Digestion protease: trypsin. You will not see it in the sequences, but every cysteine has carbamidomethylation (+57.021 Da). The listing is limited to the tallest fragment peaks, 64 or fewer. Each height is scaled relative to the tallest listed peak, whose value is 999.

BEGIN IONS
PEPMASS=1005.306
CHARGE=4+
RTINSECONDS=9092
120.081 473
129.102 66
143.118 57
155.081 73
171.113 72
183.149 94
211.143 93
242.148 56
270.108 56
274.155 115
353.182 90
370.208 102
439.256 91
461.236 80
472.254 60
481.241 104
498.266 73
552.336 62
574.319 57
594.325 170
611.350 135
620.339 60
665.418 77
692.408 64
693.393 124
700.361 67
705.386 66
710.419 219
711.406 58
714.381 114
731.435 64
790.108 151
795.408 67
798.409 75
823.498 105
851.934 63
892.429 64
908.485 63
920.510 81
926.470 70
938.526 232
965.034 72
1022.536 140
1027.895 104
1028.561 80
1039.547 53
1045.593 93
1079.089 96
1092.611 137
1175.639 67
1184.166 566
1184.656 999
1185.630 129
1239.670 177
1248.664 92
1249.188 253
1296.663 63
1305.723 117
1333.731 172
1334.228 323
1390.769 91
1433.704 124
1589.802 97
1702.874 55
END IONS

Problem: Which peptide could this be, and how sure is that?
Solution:
1. QLQQLVLDPGFLGLEPLLDLLLGVHQELGASHLAQDK: 0.99

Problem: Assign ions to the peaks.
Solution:
y4: 461.236
y5: 574.319
y7: 798.409
y9: 926.470
y10: 1039.547
y12: 1296.663
y13: 1433.704
y15: 1589.802
y15++: 795.408
y16: 1702.874
y16++: 851.934
y17++: 908.485
y18++: 965.034
y19++: 1022.536
y20++: 1079.089
y22++: 1184.166
y23++: 1248.664
y25++: 1333.731
b2: 242.148
b3: 370.208
b4: 498.266
b5: 611.350
b6: 710.419
b7: 823.498
b8: 938.526
b10: 1092.611
b11: 1239.670
y1-H2O: 129.102
y22-NH3++: 1175.639
b3-NH3: 353.182
b4-NH3: 481.241
b5-NH3: 594.325
b6-H2O: 692.408
b6-NH3: 693.393
b8-H2O: 920.510
internal LG-CO: 143.118
internal PG: 155.081
internal LG: 171.113
internal PL-CO: 183.149
internal PL: 211.143
internal DPG: 270.108
internal PLLD: 439.256
internal PGFLG: 472.254
internal PLLDL: 552.336
internal PLLDLL: 665.418
Imm-F: 120.081
y25++ 13C: 1334.228